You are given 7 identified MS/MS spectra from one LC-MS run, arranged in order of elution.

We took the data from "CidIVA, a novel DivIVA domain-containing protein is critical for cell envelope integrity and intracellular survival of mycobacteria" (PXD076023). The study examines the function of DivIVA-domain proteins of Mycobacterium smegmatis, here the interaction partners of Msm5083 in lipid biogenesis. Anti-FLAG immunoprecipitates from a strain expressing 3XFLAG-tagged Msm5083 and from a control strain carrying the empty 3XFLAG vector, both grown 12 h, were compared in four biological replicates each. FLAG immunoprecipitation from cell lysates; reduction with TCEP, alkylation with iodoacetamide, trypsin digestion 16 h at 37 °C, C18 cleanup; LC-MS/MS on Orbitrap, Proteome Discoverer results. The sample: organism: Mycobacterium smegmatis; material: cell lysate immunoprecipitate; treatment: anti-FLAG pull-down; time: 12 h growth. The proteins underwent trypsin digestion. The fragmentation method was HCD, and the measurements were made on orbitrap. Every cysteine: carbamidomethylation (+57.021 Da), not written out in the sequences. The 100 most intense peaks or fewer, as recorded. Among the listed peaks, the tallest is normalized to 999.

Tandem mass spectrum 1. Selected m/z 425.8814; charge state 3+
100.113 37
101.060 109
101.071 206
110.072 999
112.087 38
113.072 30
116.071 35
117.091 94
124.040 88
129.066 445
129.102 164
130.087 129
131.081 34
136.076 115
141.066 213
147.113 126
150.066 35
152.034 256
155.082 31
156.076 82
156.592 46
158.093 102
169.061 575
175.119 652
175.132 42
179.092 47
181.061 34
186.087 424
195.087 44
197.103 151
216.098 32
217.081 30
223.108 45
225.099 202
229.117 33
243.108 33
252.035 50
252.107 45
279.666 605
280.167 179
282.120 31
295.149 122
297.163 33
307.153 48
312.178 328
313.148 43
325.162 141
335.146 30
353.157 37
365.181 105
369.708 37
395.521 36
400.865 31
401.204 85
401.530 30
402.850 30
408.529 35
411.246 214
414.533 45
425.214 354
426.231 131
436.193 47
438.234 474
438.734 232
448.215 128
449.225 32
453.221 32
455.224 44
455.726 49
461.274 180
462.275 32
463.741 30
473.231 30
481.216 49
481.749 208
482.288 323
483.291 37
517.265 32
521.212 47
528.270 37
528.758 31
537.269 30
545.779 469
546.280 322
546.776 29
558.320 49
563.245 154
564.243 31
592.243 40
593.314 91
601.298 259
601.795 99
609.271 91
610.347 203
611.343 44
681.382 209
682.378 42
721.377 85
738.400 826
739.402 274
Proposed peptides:
1. GQGASHGAQAVHR (firm)
Peaks accounted for: 101.071 is Q immonium, 110.072 is H immonium, 112.087 is R-NH3 immonium, 129.066 is GA internal, 156.592 is y(2)++, 158.093 is a(2), 169.061 is b(2)-NH3, 175.119 is y(1), 186.087 is b(2), 195.087 is HG internal, 216.098 is GAS internal, 225.099 is b(3)-H2O, 243.108 is b(3), 282.120 is SHG internal, 295.149 is y(2)-NH3, 297.163 is y(5)-NH3++, 312.178 is y(2), 353.157 is GASH internal, 369.708 is y(7)++, 411.246 is y(3), 438.234 is y(8)++, 438.734 is y(8)++ 13C, 473.231 is y(9)-NH3++, 481.749 is y(9)++, 482.288 is y(4), 483.291 is y(4) 13C, 517.265 is y(10)++, 521.212 is b(6)-NH3, 537.269 is y(11)-NH3++, 545.779 is y(11)++, 546.280 is y(11)++ 13C, 593.314 is y(5)-NH3, 601.298 is y(12)-NH3++, 601.795 is y(12)-NH3++ 13C, 610.347 is y(5), 681.382 is y(6), 721.377 is y(7)-NH3, 738.400 is y(7), 739.402 is y(7) 13C

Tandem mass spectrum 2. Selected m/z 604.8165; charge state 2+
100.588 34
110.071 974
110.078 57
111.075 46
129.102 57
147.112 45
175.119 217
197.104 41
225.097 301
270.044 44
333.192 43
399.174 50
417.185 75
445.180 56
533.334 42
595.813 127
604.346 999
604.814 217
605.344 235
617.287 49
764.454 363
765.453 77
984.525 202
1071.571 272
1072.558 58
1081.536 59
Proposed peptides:
1. HSGYPGGLHKR (good)
Peaks accounted for: 110.071 is H immonium, 111.075 is H immonium 13C, 175.119 is y(1), 197.104 is a(2), 225.097 is b(2), 417.185 is a(4), 445.180 is b(4), 595.813 is precursor-H2O++, 604.814 is precursor++, 764.454 is y(7), 765.453 is y(7) 13C, 984.525 is y(9), 1071.571 is y(10)

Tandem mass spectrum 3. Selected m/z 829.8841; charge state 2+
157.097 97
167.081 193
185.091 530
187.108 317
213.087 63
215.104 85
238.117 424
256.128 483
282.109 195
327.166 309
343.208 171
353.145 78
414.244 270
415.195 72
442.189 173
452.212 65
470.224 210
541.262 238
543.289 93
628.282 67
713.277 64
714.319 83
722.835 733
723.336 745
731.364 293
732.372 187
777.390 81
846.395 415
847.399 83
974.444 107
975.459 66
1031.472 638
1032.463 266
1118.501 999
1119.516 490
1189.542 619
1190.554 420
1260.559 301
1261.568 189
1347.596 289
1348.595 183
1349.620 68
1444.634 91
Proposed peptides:
1. VDPSAASGQDSTEARPA (firm)
Peaks accounted for: 157.097 is PS-CO internal, 167.081 is PS-H2O internal, 185.091 is PS internal, 187.108 is y(2), 213.087 is DP internal, 215.104 is b(2), 238.117 is PSA-H2O internal, 256.128 is PSA internal, 327.166 is PSAA internal, 343.208 is y(3), 414.244 is y(4), 415.195 is y(8)-NH3++, 452.212 is b(5)-H2O, 470.224 is b(5), 541.262 is b(6), 543.289 is y(5), 628.282 is b(7), 714.319 is y(15)-NH3++, 722.835 is y(15)++, 723.336 is y(15)++ 13C, 731.364 is y(7), 732.372 is y(7) 13C, 846.395 is y(8), 847.399 is y(8) 13C, 974.444 is y(9), 1031.472 is y(10), 1118.501 is y(11), 1189.542 is y(12), 1190.554 is y(12) 13C, 1260.559 is y(13), 1261.568 is y(13) 13C, 1347.596 is y(14), 1348.595 is y(14) 13C

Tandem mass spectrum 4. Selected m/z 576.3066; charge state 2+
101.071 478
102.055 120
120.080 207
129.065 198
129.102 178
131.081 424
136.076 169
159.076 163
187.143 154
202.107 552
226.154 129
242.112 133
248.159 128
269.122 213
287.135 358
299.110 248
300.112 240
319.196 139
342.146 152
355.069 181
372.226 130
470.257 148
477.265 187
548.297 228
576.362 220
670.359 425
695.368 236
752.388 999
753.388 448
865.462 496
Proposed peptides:
1. GAGTLGFAGTATK (firm)
Peaks accounted for: 101.071 is a(2), 120.080 is F immonium, 129.065 is b(2), 129.102 is y(1)-H2O, 131.081 is GT-CO internal, 159.076 is GT internal, 248.159 is y(2), 269.122 is b(4)-H2O, 287.135 is b(4), 319.196 is y(3), 477.265 is y(5), 548.297 is y(6), 695.368 is y(7), 752.388 is y(8), 753.388 is y(8) 13C

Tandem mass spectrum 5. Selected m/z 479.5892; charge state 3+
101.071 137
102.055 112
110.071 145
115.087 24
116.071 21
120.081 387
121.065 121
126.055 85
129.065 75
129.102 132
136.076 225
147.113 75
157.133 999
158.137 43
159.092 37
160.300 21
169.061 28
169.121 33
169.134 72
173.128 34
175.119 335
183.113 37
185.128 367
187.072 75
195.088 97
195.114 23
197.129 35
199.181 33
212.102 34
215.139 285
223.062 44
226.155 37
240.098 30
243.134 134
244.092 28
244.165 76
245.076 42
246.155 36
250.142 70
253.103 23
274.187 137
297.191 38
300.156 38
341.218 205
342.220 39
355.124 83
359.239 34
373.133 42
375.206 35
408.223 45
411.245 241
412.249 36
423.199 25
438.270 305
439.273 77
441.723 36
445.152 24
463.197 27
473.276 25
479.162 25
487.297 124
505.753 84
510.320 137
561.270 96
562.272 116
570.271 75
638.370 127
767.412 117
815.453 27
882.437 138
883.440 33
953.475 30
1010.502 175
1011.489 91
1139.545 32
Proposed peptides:
1. AILEGADEQVHVR (firm)
Peaks accounted for: 101.071 is Q immonium, 102.055 is E immonium, 110.071 is H immonium, 129.065 is GA internal, 157.133 is a(2), 158.137 is a(2) 13C, 169.061 is EG-H2O internal, 175.119 is y(1), 185.128 is b(2), 187.072 is EG internal, 215.139 is LE-CO internal, 243.134 is LE internal, 244.092 is GAD internal, 245.076 is DE internal, 274.187 is y(2), 300.156 is LEG internal, 355.124 is DEQ-H2O internal, 373.133 is DEQ internal, 375.206 is y(6)-H2O++, 411.245 is y(3), 412.249 is y(3) 13C, 441.723 is y(7)++, 505.753 is y(9)++, 510.320 is y(4), 561.270 is y(10)-H2O++, 570.271 is y(10)++, 638.370 is y(5), 767.412 is y(6), 882.437 is y(7), 883.440 is y(7) 13C, 953.475 is y(8), 1010.502 is y(9), 1139.545 is y(10)

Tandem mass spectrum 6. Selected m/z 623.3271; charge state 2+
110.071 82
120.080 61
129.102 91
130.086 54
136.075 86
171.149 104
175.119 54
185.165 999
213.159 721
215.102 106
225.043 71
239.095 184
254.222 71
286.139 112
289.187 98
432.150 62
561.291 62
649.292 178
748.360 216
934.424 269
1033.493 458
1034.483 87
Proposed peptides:
1. LVVDAVCAEAAK (good)
Peaks accounted for: 129.102 is y(1)-H2O, 130.086 is y(1)-NH3, 185.165 is a(2), 213.159 is b(2), 215.102 is VD internal, 286.139 is VDA internal, 289.187 is y(3), 432.150 is CAEA internal, 649.292 is y(6), 748.360 is y(7), 934.424 is y(9), 1033.493 is y(10)

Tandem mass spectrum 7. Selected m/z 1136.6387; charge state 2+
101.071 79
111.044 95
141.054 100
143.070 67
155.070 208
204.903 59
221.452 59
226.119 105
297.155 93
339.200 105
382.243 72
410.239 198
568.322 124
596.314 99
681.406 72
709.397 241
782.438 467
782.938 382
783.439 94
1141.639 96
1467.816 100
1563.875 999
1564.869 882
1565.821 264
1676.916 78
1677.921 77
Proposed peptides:
1. APQLWLPPLDETIPLSAALAR (good)
Peaks accounted for: 101.071 is Q immonium, 226.119 is PQ internal, 297.155 is b(3), 339.200 is PQL internal, 382.243 is a(4), 410.239 is b(4), 568.322 is a(5), 596.314 is b(5), 681.406 is a(6), 709.397 is b(6), 782.438 is y(15)++, 782.938 is y(15)++ 13C, 783.439 is y(15)++ 13C2, 1141.639 is y(11), 1563.875 is y(15), 1564.869 is y(15) 13C